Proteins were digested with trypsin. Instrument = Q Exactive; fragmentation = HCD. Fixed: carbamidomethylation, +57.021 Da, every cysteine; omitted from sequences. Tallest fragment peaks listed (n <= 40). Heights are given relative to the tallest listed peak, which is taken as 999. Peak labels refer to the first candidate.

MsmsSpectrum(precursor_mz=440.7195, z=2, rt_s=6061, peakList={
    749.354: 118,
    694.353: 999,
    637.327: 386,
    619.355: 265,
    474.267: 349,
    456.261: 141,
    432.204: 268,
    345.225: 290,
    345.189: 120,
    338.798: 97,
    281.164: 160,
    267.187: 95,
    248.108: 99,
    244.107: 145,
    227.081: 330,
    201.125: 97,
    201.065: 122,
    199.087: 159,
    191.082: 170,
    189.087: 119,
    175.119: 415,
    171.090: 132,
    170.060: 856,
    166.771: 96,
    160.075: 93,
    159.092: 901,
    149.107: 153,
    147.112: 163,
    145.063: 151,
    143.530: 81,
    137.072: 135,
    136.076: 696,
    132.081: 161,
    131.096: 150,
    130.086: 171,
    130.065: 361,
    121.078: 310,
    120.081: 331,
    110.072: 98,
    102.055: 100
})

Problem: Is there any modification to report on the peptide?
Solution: None to report.

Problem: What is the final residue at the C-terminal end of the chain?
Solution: The residue is arginine (R).

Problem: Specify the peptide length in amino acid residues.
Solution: It contains 7 residues.

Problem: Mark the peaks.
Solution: y1 (175.119), y3 (345.225), y4 (474.267), y5 (637.327), y6 (694.353), b2 (244.107), y4-H2O (456.261), parent-NH3++ (432.204), imm E (102.055), imm Y (136.076), imm W (159.092)

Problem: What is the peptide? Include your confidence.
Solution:
1. WGYEGLR [very strong]

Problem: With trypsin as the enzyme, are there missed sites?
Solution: Missed cleavages: none.

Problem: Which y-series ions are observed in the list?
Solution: y1, y3, y4, y5 and y6.

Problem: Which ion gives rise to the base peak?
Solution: You are looking at y6 at m/z 694.353, which corresponds to the last 6 residues (GYEGLR), charge 1+.